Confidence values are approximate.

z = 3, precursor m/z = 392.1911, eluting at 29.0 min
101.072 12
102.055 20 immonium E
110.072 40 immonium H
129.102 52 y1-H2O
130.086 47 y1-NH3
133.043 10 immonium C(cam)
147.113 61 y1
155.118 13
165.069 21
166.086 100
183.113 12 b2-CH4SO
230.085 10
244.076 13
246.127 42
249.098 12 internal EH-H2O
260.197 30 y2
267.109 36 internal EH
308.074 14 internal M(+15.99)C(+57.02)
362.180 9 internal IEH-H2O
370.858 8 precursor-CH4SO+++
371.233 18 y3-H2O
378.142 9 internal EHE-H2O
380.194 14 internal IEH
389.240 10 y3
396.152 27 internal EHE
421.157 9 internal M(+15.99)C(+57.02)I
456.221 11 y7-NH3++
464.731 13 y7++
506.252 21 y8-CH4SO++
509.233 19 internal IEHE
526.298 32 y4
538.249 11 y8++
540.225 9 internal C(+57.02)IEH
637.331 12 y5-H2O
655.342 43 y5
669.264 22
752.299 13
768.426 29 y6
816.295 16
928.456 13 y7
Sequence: VM(+15.99)C(+57.02)IEHEIK (confidence 99%)
Chemical formula: C49H83N13O16S2 | Theoretical neutral mass: 1173.5522 Da | Error: -0.6 ppm | Share of listed intensity explained: 71% | Bond coverage: 8 of 8 | Source protein: Signal transducer and activator of transcription 1-alpha/beta (STAT1, P42224)

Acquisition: The proteins had been digested by trypsin. The peptide ions were fragmented by HCD; the mass spectrometer was Q Exactive.